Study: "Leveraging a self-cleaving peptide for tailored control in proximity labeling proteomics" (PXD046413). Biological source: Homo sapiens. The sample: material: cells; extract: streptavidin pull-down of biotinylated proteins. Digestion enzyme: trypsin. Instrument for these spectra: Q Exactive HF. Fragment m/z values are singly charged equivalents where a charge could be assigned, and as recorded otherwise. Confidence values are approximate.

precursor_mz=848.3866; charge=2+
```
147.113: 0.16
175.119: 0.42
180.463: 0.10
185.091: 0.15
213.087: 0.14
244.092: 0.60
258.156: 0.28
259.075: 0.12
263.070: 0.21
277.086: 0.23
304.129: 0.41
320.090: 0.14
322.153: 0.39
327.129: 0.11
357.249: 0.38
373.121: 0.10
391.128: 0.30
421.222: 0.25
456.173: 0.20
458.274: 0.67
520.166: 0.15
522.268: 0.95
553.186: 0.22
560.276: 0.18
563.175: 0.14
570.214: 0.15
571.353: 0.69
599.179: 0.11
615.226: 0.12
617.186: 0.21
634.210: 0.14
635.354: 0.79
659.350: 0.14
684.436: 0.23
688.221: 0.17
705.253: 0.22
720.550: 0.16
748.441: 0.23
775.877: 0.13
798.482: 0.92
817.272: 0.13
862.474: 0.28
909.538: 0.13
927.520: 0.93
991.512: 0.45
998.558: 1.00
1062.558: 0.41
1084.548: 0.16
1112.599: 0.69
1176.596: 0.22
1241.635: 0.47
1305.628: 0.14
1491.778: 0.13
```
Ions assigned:
175.119 y1 +R
322.153 y2 +M(+15.99)
421.222 y3 +V
522.268 y4 +T
635.354 y5 +L
748.441 y6 +I
862.474 y7 +N
991.512 y8 +E
1062.558 y9 +A
1176.596 y10 +N
1305.628 y11 +E
244.092 b3 +AGD
391.128 b4 +M(+15.99)
520.166 b5 +E
634.210 b6 +N
705.253 b7 +A
258.156 y2-CH4SO
458.274 y4-CH4SO
571.353 y5-CH4SO
684.436 y6-CH4SO
798.482 y7-CH4SO
927.520 y8-CH4SO
998.558 y9-CH4SO
1112.599 y10-CH4SO
327.129 b4-CH4SO
373.121 b4-H2O
456.173 b5-CH4SO
570.214 b6-CH4SO
617.186 b6-NH3
688.221 b7-NH3
817.272 b8-NH3
320.090 GDM(+15.99) internal
Rank 1: AGDM(+15.99)ENAENILTVM(+15.99)R
Confidence: 99%
Competing matches: none close
PTMs: oxidation on M4 and oxidation on M14
Chemical formula: C67H114N20O27S2
Theoretical neutral mass: 1694.7604 Da
Precursor mass error: -1.0 ppm
Cleavages seen: 12 of 14
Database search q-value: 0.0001
Organism: Homo sapiens